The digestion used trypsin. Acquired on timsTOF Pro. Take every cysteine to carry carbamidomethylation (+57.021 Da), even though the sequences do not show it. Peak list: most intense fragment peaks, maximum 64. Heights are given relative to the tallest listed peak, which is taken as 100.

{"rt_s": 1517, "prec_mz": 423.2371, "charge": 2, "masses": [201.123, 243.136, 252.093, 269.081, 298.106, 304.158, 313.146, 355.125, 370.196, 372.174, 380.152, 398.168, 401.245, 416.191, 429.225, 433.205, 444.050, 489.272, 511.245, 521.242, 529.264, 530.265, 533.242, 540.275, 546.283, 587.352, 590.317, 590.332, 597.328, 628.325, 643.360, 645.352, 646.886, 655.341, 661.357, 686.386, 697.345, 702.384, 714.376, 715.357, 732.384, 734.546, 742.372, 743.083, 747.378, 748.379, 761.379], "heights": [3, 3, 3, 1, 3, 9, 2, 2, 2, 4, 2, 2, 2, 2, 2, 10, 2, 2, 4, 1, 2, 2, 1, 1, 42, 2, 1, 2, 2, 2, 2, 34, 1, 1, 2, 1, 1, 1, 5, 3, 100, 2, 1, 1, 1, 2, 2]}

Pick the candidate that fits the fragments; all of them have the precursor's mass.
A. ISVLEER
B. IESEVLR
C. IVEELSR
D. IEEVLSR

A. Counting the matched b and y ions gives 6 for A, 2 for B, 1 for C and 3 for D.

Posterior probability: 99%
What each peak is:
b2: 201.123
y2: 304.158
LEE internal: 372.174
y3: 433.205
y4-NH3: 529.264
y4: 546.283
y5-NH3: 628.325
y5: 645.352
y6-H2O: 714.376
y6-NH3: 715.357
y6: 732.384